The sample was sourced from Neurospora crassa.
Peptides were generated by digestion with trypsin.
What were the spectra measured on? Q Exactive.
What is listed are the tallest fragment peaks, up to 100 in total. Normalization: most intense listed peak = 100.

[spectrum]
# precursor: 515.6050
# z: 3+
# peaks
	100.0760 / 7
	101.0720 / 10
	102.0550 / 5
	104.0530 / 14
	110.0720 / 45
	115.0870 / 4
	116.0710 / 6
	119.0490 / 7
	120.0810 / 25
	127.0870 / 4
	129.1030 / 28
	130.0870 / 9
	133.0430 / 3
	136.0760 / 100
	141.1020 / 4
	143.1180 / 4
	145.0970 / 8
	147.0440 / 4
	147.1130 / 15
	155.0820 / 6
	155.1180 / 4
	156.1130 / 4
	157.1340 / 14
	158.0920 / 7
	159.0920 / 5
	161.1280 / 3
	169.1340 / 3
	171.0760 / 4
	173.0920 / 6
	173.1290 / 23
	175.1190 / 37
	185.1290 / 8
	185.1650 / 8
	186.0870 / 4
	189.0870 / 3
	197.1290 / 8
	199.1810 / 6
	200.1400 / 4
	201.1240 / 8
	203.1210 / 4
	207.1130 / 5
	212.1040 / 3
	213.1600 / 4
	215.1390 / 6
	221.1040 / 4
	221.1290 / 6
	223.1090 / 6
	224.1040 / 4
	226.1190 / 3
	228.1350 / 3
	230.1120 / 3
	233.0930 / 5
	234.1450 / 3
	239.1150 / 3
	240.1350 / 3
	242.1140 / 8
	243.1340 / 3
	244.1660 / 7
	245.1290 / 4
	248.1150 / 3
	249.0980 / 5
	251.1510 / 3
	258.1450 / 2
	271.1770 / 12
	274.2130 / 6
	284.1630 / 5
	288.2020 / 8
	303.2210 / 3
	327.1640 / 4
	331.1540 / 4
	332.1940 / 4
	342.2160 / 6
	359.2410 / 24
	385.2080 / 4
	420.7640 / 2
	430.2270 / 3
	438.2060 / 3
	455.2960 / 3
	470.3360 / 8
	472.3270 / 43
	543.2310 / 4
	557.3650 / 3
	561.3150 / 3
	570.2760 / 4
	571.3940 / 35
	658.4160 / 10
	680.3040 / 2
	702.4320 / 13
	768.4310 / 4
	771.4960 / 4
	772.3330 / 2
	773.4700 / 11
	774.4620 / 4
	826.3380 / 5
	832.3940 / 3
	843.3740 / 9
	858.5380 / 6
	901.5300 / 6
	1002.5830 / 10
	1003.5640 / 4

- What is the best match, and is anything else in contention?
  YNQHTQAMVLAIR
Confidence: 99%

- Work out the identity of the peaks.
  175.12 [y1] | 288.20 [y2] | 359.24 [y3] | 472.33 [y4] | 571.39 [y5] | 702.43 [y6] | 773.47 [y7] | 901.53 [y8] | 1002.58 [y9] | 543.23 [b4] | 772.33 [b6] | 843.37 [b7] | 158.09 [y1-NH3] | 271.18 [y2-NH3] | 342.22 [y3-NH3] | 455.30 [y4-NH3] | 561.32 [y10-H2O²⁺] | 826.34 [b7-NH3] | 157.13 [internal LA-CO] | 185.13 [internal LA] | 185.17 [internal VL-CO] | 212.10 [internal TQ-H2O] | 213.16 [internal VL] | 221.10 [internal HT-H2O] | 230.11 [internal TQ] | 239.12 [internal HT] | 438.21 [internal HTQA] | 101.07 [immonium Q] | 104.05 [immonium M] | 110.07 [immonium H] | 136.08 [immonium Y]

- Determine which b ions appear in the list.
  b4, b6 and b7.

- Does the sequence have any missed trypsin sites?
  The peptide contains none.

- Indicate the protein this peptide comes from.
  26S proteasome regulatory subunit rpn-1 (rpn-1, Q7S8R8), residues 263 to 275.